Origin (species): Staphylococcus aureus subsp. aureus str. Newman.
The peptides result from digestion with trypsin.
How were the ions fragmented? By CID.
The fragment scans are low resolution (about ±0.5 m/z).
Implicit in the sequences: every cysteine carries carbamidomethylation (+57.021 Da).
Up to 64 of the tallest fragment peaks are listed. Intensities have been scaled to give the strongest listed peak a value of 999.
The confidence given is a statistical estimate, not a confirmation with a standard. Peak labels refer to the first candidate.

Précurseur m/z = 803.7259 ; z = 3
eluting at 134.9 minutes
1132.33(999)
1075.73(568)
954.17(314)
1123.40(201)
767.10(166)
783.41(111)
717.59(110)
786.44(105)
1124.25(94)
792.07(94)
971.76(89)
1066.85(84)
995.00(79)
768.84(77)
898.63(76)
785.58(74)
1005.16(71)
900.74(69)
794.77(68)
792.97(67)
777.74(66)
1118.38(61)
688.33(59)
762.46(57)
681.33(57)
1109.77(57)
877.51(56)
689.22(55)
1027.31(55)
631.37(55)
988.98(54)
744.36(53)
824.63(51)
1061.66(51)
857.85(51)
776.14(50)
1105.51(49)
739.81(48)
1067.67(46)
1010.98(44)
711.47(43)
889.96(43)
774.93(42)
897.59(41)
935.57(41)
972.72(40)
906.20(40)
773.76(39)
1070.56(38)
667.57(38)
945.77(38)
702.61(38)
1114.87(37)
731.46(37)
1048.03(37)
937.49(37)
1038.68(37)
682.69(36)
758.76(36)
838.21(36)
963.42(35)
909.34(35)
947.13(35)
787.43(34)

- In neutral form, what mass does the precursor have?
  2408.156 Da, i.e. (m/z − 1.00728) × 3.

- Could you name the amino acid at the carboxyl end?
  Q (glutamine).

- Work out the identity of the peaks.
  1105.51: y9
935.57: b8
767.10: b13^2
954.17: b16^2
1075.73: b18^2
1132.33: b19^2
1066.85: b18-H2O^2 or b18-NH3^2
1123.40: b19-H2O^2 or b19-NH3^2

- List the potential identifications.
  LNQYESSLIQKVEDMQNELQ (99%)

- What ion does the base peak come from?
  m/z 1132.33 is labelled b19^2, which refers to the first 19 residues (LNQYESSLIQKVEDMQNEL), charge 2+.

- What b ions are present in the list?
  b8, b13, b16, b18 and b19.

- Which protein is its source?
  N5-carboxyaminoimidazole ribonucleotide mutase (purE, A0A0H3K7Y1), residues 141 to 160.